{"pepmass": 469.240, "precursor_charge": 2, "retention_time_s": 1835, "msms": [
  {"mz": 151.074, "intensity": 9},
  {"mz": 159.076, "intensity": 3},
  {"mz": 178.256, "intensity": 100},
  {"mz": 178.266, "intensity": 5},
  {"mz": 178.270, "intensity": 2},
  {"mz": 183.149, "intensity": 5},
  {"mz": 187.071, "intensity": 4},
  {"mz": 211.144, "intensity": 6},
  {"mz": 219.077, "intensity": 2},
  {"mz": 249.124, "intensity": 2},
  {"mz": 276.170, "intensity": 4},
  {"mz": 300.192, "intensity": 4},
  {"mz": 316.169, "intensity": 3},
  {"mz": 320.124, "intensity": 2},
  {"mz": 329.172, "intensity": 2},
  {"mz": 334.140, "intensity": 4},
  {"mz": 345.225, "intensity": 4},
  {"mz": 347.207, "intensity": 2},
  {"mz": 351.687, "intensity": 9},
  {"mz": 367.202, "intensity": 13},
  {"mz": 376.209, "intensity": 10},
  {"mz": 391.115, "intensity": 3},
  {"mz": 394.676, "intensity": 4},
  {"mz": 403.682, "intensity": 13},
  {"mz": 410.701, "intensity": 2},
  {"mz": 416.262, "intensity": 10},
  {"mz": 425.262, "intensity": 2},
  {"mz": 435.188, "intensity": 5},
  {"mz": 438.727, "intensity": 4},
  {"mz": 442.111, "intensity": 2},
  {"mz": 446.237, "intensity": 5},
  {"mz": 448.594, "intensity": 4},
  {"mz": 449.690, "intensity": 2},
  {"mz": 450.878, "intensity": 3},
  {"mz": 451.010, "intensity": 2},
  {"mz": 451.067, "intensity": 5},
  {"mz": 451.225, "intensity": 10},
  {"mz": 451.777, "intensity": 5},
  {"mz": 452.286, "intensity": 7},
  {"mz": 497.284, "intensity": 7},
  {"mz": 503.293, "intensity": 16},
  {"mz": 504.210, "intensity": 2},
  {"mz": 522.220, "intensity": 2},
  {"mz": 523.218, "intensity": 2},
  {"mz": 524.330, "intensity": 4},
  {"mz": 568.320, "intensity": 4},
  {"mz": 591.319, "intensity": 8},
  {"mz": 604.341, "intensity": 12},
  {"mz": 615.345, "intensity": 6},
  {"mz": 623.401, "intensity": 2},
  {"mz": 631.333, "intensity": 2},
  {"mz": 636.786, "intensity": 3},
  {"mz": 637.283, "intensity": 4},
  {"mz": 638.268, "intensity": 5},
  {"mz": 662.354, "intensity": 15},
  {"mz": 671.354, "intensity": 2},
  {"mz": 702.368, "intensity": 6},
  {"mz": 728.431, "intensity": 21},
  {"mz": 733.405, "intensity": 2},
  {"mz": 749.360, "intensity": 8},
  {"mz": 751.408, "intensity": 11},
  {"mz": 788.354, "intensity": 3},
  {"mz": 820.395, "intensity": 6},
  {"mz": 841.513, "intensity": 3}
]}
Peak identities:
159.076: a2
187.071: b2
334.140: b3
345.225: y3
367.202: y7-H2O^2
376.209: y7^2
410.701: b8^2
416.262: y4
435.188: b4
503.293: y5
504.210: b5-H2O
522.220: b5
604.341: y6
733.405: y7-H2O
749.360: b7
751.408: y7
820.395: b8
Peptide: GEFTSARAV (secure)
Molecular formula: C40H64N12O14
Calculated mass: 936.4665 Da
Stretches of unproven order: G1-E2

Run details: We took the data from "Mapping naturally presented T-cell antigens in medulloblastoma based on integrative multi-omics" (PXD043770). Organism(s): Homo sapiens. Conditions of this sample: material: brain tumor tissue; clinical group: medulloblastoma; extract: HLA class I immunoprecipitation (W6/32). No protease step here; the peptides were measured undigested. Peptides were fragmented with CID and the spectra were recorded on Orbitrap Fusion Lumos.